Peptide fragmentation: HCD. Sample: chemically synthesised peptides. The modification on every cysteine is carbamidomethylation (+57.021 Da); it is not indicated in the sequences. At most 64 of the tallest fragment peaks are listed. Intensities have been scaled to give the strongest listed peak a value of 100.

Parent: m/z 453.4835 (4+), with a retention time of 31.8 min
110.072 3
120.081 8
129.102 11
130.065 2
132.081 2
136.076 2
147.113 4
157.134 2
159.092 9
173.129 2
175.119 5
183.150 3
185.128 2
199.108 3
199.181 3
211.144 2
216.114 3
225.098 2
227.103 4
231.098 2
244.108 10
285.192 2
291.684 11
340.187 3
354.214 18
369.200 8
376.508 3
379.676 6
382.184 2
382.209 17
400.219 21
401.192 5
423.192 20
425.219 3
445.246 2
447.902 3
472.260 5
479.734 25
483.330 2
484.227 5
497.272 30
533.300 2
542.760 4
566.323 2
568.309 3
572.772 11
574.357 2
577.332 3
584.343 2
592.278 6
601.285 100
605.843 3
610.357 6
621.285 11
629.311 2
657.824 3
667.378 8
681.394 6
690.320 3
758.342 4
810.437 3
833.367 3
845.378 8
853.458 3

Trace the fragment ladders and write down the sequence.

Charge 4+ and m/z 453.4835 put the neutral mass of the precursor at 1809.905 Da.

y series | from C-terminus | start H2O + H+ (19.018):
y1 175.119: +156.101 = R
y3 369.200: +194.081 = a gap that fits G + H (order open)
y4 484.227: +115.027 = D
y5 621.285: +137.058 = H
y6 758.342: +137.057 = H
y7 845.378: +87.036 = S
MH+ - last y ion: 965.53 = a gap, not read here

b ions, from the N-terminus, starting at a proton (1.007):
b 285.192: +284.185 = a gap that fits K + R (order open)
b 400.219: +115.027 = D
b 497.272: +97.053 = P
b 610.357: +113.085 = L/I
b 667.378: +57.021 = G
b 853.458: +186.080 = W

Joining the ladders at b 853.458 and y 845.378: 113.08 = L/I

These steps get as far as [gap 284.185]DPLGWLSHHD[gap 194.081]R, leaving the gaps open. Read L as L or I.

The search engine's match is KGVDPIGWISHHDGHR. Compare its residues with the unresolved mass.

KGV weighs 284.185, for the gap of 284.185.
GH weighs 194.080, for the gap of 194.081.
Peptide mass: 1809.902 Da (calculated).

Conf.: 0.99
Annotated peaks: {"imm H": 110.072, "imm W": 159.092, "y1": 175.119, "int. PI-CO": 183.150, "int. PI": 211.144, "int. GW-CO": 216.114, "int. SH": 225.098, "int. GW": 244.108, "b3": 285.192, "y3": 369.200, "y6^2": 379.676, "y9^3": 382.184, "b4-H2O": 382.209, "b4": 400.219, "y10^3": 401.192, "y7^2": 423.192, "y8^2": 479.734, "y4": 484.227, "b5": 497.272, "y9^2": 572.772, "y10-H2O^2": 592.278, "y10^2": 601.285, "b6": 610.357, "y5": 621.285, "y11^2": 657.824, "b7": 667.378, "y6": 758.342, "y7": 845.378, "b8": 853.458}